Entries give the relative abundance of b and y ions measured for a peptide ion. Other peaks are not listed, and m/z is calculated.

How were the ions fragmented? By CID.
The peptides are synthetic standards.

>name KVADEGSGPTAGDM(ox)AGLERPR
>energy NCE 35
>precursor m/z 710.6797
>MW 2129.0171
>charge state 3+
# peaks
228.171,1.32 = b2
272.172,1.32 = y2
299.208,2.63 = b3
399.733,1.32 = y7^2+
414.235,11.84 = b4
428.273,3.95 = y3
473.250,21.06 = y8^2+
543.277,3.95 = b5
559.275,1.32 = y10^2+
594.793,3.95 = y11^2+
600.299,1.32 = b6
666.790,3.95 = b14^2+
670.399,2.63 = y5
687.331,2.63 = b7
693.843,21.06 = y13^2+
702.309,6.58 = b15^2+
722.354,2.63 = y14^2+
744.352,1.32 = b8
765.870,5.26 = y15^2+
794.381,35.52 = y16^2+
858.902,48.68 = y17^2+
916.416,22.36 = y18^2+
929.934,5.26 = b19^2+
942.453,5.26 = b10
945.493,6.58 = y8
951.934,100.00 = y19^2+
1001.468,59.23 = y20^2+
1013.490,1.32 = b11
1185.538,10.53 = b13

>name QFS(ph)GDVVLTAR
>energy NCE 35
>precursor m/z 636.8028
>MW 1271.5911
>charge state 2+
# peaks
246.156,14.00 = y2
276.134,5.00 = b2
347.204,49.00 = y3
387.229,1.00 = y7^2+
415.740,2.00 = y8^2+
443.133,8.00 = b3
460.288,100.00 = y4
499.239,4.00 = y9^2+
500.154,23.00 = b4
559.356,73.00 = y5
572.774,8.00 = y10^2+
615.181,23.00 = b5
658.425,29.00 = y6
714.249,3.00 = b6
773.452,6.00 = y7
813.318,6.00 = b7
830.473,20.00 = y8
926.402,7.00 = b8
997.471,13.00 = y9
1027.450,3.00 = b9
1144.540,2.00 = y10

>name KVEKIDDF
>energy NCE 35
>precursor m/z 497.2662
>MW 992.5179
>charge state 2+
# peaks
166.086,12.00 = y1
228.171,5.00 = b2
243.158,1.00 = b4^2+
281.113,18.99 = y2
299.700,1.00 = b5^2+
319.163,3.00 = y5^2+
357.213,24.00 = b3
383.685,6.00 = y6^2+
396.140,6.00 = y3
414.727,60.01 = b7^2+
433.219,4.00 = y7^2+
485.308,26.00 = b4
509.224,4.00 = y4
598.392,18.01 = b5
637.319,25.00 = y5
713.419,29.00 = b6
766.362,77.00 = y6
828.446,14.00 = b7
865.430,100.00 = y7

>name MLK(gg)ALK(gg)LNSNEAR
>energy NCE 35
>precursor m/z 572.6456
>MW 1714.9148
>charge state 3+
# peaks
175.119,3.00 = y1
244.138,2.00 = b3^2+
245.132,10.00 = b2
246.156,15.00 = y2
288.640,1.00 = y5^2+
345.662,3.00 = y6^2+
375.199,4.00 = y3
402.204,6.00 = y7^2+
457.268,18.99 = b6^2+
487.270,25.00 = b3
489.242,16.00 = y4
513.810,29.00 = b7^2+
523.273,42.99 = y8^2+
558.307,18.99 = b4
576.274,2.00 = y5
579.815,4.00 = y9^2+
614.348,4.00 = b9^2+
615.333,36.01 = y10^2+
671.391,22.00 = b5
690.317,41.99 = y6
735.890,7.00 = b11^2+
736.402,100.00 = y11^2+
771.409,3.00 = b12^2+
792.944,22.00 = y12^2+
803.401,24.00 = y7
913.529,6.00 = b6
1026.613,2.00 = b7

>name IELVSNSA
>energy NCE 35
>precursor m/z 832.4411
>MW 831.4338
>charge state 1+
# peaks
243.134,8.00 = b2
356.218,31.01 = b3
378.162,12.00 = y4
455.286,49.00 = b4
477.230,26.00 = y5
542.318,16.00 = b5
590.314,32.01 = y6
656.361,52.00 = b6
719.357,2.00 = y7
743.393,100.00 = b7

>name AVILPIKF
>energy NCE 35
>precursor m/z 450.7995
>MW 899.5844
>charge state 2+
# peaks
166.086,21.00 = y1
171.113,30.00 = b2
252.663,2.00 = y4^2+
284.197,42.99 = b3
294.181,8.00 = y2
365.747,32.01 = y6^2+
368.260,7.00 = b7^2+
397.281,60.99 = b4
407.265,3.00 = y3
415.281,3.00 = y7^2+
504.318,97.02 = y4
607.418,9.00 = b6
617.402,52.98 = y5
730.486,100.00 = y6
735.513,28.00 = b7

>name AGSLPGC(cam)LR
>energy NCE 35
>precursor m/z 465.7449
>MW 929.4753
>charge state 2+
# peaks
175.119,1.00 = y1
216.098,4.00 = b3
301.658,21.00 = y5^2+
329.182,17.00 = b4
358.200,4.00 = y6^2+
401.716,2.00 = y7^2+
426.235,7.00 = b5
448.234,2.00 = y3
505.255,3.00 = y4
602.308,100.00 = y5
715.392,2.00 = y6

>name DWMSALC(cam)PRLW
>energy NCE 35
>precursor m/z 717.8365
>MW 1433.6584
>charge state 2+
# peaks
302.114,10.11 = b2
318.181,6.74 = y2
422.729,1.12 = y6^2+
433.154,7.87 = b3
458.247,4.50 = y7^2+
474.282,4.50 = y3
501.763,3.37 = y8^2+
520.186,2.25 = b4
559.250,3.37 = b9^2+
567.283,14.61 = y9^2+
571.335,100.00 = y4
591.223,20.23 = b5
660.323,12.36 = y10^2+
704.307,58.45 = b6
731.366,38.21 = y5
844.450,34.84 = y6
864.338,30.35 = b7
915.487,5.62 = y7
1002.519,12.36 = y8
1133.559,5.62 = y9
1230.576,1.12 = b10
1319.639,1.12 = y10

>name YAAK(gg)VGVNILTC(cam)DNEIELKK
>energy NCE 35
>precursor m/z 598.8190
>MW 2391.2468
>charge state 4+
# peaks
235.108,7.00 = b2
306.145,2.00 = b3
380.234,1.00 = y6^2+
388.292,5.00 = y3
402.224,4.00 = b7^2+
417.208,1.00 = y10^3+
437.256,2.00 = y7^2+
454.903,3.00 = y11^3+
459.246,3.00 = b8^2+
492.597,2.00 = y12^3+
515.788,11.00 = b9^2+
517.334,2.00 = y4
530.612,6.00 = y13^3+
548.283,4.00 = b4
563.634,4.00 = y14^3+
572.330,4.00 = b10^2+
574.784,5.00 = y9^2+
582.642,3.00 = y15^3+
615.664,7.00 = y16^3+
622.854,1.00 = b11^2+
625.308,23.00 = y10^2+
630.419,1.00 = y5
647.351,6.00 = b5
681.850,87.99 = y11^2+
696.377,11.00 = y17^3+
702.869,1.00 = b12^2+
704.373,4.00 = b6
720.056,100.00 = y18^3+
738.392,21.00 = y12^2+
743.735,15.00 = y19^3+
749.388,1.00 = b19^3+
759.461,3.00 = y6
760.382,3.00 = b13^2+
795.414,16.00 = y13^2+
803.441,8.00 = b7
844.948,3.00 = y14^2+
873.504,8.00 = y7
917.484,3.00 = b8
922.993,2.00 = y16^2+
1030.568,1.00 = b9

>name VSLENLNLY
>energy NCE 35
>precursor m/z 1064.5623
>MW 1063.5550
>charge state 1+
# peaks
409.208,2.00 = y3
429.234,1.00 = b4
522.292,3.00 = y4
543.277,4.00 = b5
636.335,7.00 = y5
656.361,17.00 = b6
765.378,2.00 = y6
770.404,23.00 = b7
878.462,5.00 = y7
883.488,100.00 = b8
965.494,2.00 = y8

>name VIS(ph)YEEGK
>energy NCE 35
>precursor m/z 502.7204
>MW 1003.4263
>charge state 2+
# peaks
204.134,8.00 = y2
213.160,23.00 = b2
333.177,5.00 = y3
380.158,7.00 = b3
462.219,6.00 = y4
625.283,12.00 = y5
672.264,2.00 = b5
792.281,100.00 = y6
801.307,3.00 = b6
905.365,6.00 = y7